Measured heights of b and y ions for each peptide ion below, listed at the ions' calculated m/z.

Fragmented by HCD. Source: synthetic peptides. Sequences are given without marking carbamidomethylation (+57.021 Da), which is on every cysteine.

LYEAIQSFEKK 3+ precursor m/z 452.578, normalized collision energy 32
147.113 60 y1
275.208 60 y2
276.163 3 y4²⁺
277.155 51 b2
319.679 4 y5²⁺
383.708 11 y6²⁺
404.250 16 y3
406.197 23 b3
440.250 34 y7²⁺
475.769 38 y8²⁺
477.234 32 b4
540.290 48 y9²⁺
551.319 28 y4
590.318 7 b5
605.311 8 b10²⁺
621.822 48 y10²⁺
638.351 100 y5
718.377 2 b6
766.409 71 y6
879.493 38 y7
950.531 46 y8
1079.573 9 y9

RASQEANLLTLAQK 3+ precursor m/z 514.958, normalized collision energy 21
147.113 4 y1
158.092 1 b3²⁺
222.122 1 b4²⁺
230.150 1 y4²⁺
275.171 4 y2
280.674 4 y5²⁺
286.643 12 b5²⁺
315.178 1 b3
322.162 18 b6²⁺
337.216 11 y6²⁺
346.208 12 y3
379.183 28 b7²⁺
393.758 7 y7²⁺
435.725 69 b8²⁺
443.236 8 b4
450.779 6 y8²⁺
459.293 17 y4
486.298 2 y9²⁺
492.267 14 b9²⁺
542.791 11 b10²⁺
550.819 1 y10²⁺
560.340 100 y5
572.279 32 b5
599.333 1 b11²⁺
634.852 3 b12²⁺
643.316 20 b6
673.424 76 y6
698.881 1 b13²⁺
757.359 49 b7
786.508 14 y7
870.443 24 b8
900.551 18 y8
971.588 1 y9
983.527 2 b9
1084.575 1 b10

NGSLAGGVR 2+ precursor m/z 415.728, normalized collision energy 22
172.072 35 b2
175.119 8 y1
259.104 23 b3
286.679 7 y6²⁺
331.209 8 y3
358.706 5 y8²⁺
372.188 7 b4
388.230 74 y4
443.225 10 b5
459.267 100 y5
572.352 76 y6
659.383 39 y7
716.405 17 y8

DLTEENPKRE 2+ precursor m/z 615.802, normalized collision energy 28
148.060 1 y1
229.118 34 b2
304.162 15 y2
322.180 1 y5²⁺
330.166 19 b3
386.701 6 y6²⁺
432.257 3 y3
451.222 15 y7²⁺
459.209 6 b4
501.746 100 y8²⁺
529.309 42 y4
542.275 21 b9²⁺
558.288 33 y9²⁺
588.251 8 b5
643.352 34 y5
702.294 3 b6
772.395 28 y6
901.437 24 y7
927.442 1 b8
1002.485 30 y8

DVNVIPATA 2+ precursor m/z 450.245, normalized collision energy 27
215.103 100 b2
329.146 68 b3
359.193 81 y4
428.214 43 b4
472.277 14 y5
685.388 16 y7

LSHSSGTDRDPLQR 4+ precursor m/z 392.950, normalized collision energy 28
175.119 16 y1
303.178 25 y2
392.725 24 y6²⁺
450.238 10 y7²⁺
456.892 14 y12³⁺
485.903 100 y13³⁺
500.762 14 y8²⁺
513.314 23 y4
528.739 14 b10²⁺
529.273 20 y9²⁺
572.789 33 y10²⁺
616.305 70 y11²⁺

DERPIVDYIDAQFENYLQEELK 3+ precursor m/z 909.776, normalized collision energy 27
147.113 45 y1
260.197 34 y2
389.239 20 y3
401.178 16 b3
494.740 34 b8²⁺
518.282 36 y4
551.282 23 b9²⁺
608.796 25 b10²⁺
611.315 18 b5
644.314 25 b11²⁺
646.341 53 y5
656.825 7 y10²⁺
708.344 10 b12²⁺
710.383 56 b6
759.425 54 y6
825.410 80 b7
922.488 30 y7
984.952 20 b16²⁺
988.473 100 b8
1036.531 74 y8
1101.557 62 b9
1165.573 81 y9
1216.584 48 b10
1287.622 30 b11
1312.642 70 y10
1415.680 29 b12
1440.701 15 y11
1626.765 20 y13

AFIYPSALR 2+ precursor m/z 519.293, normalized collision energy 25
175.119 1 y1
219.113 49 b2
272.166 14 y5²⁺
332.197 38 b3
353.698 8 y6²⁺
359.240 1 y3
410.240 2 y7²⁺
446.272 3 y4
483.774 2 y8²⁺
495.260 4 b4
543.325 100 y5
706.388 69 y6
819.472 41 y7
966.541 1 y8

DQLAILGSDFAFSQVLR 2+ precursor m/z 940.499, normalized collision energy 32
175.119 10 y1
244.093 50 b2
288.203 5 y2
357.177 57 b3
387.271 5 y3
428.214 74 b4
515.330 4 y4
541.298 33 b5
602.362 12 y5
654.382 6 b6
670.354 1 y12²⁺
711.404 3 b7
749.430 12 y6
798.436 1 b8
820.468 13 y7
967.536 21 y8
1082.563 12 y9
1169.595 23 y10
1226.616 100 y11
1339.700 68 y12
1452.785 24 y13
1523.822 8 y14
1636.906 1 y15

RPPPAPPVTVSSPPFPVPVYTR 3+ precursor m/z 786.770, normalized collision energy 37
175.119 13 y1
224.637 1 b4²⁺
254.161 7 b2
276.167 3 y2
308.682 31 b6²⁺
318.179 10 y5²⁺
357.208 18 b7²⁺
406.742 6 b8²⁺
416.240 6 y7²⁺
439.230 10 y3
448.267 14 b4
457.266 16 b9²⁺
489.774 5 y8²⁺
506.801 3 b10²⁺
519.304 60 b5
538.298 15 y4
538.300 15 y9²⁺
550.317 2 b11²⁺
586.827 88 y10²⁺
593.833 3 b12²⁺
616.357 4 b6
635.351 61 y5
642.359 3 b13²⁺
734.420 9 y6
812.478 31 b8
831.472 100 y7
913.525 22 b9
960.541 1 b19²⁺
978.541 25 y8
1012.594 5 b10
1075.594 69 y9
1099.626 8 b11
1172.646 65 y10
1186.658 33 b12
1259.678 8 y11
1346.710 8 y12

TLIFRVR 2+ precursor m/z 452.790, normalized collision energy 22
175.119 87 y1
215.139 100 b2
274.187 8 y2
328.223 21 b3
345.724 42 y5²⁺
402.266 22 y6²⁺
430.288 29 y3
577.357 45 y4
631.393 21 b5
690.441 65 y5
730.461 62 b6

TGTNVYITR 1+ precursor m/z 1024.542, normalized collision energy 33
175.119 100 y1
374.167 39 b4
473.235 83 b5
552.314 37 y4
636.299 83 b6

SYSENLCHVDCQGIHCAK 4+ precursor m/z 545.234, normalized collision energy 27
147.113 2 y1
218.150 1 y2
229.120 1 y6³⁺
251.103 16 b2
258.123 2 y4²⁺
338.135 1 b3
343.176 2 y6²⁺
378.181 3 y3
442.201 1 y11³⁺
487.221 5 y8²⁺
495.545 2 y12³⁺
496.201 1 b8²⁺
515.240 9 y4
533.239 4 y13³⁺
571.254 10 y14³⁺
594.268 3 y10²⁺
614.268 8 y15³⁺
628.324 2 y5
643.278 100 y16³⁺
662.798 8 y11²⁺
685.345 8 y6
697.633 4 y17³⁺
742.813 13 y12²⁺
799.355 8 y13²⁺
813.404 1 y7
856.377 20 y14²⁺
920.898 1 y15²⁺
964.414 1 y16²⁺
973.434 2 y8
1088.461 2 y9

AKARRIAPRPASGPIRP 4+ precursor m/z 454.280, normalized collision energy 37
116.071 83 y1
200.139 15 b2
241.658 33 y4²⁺
272.172 27 y2
292.193 29 b5²⁺
340.889 50 b9³⁺
385.256 41 y3
444.937 100 b13³⁺
477.288 61 b14³⁺
482.309 60 y4
514.983 39 b15³⁺
515.315 25 y14³⁺
524.307 51 y10²⁺
539.330 94 y5
559.825 36 y11²⁺
616.367 69 y12²⁺
626.362 76 y6
697.399 48 y7
794.452 54 y8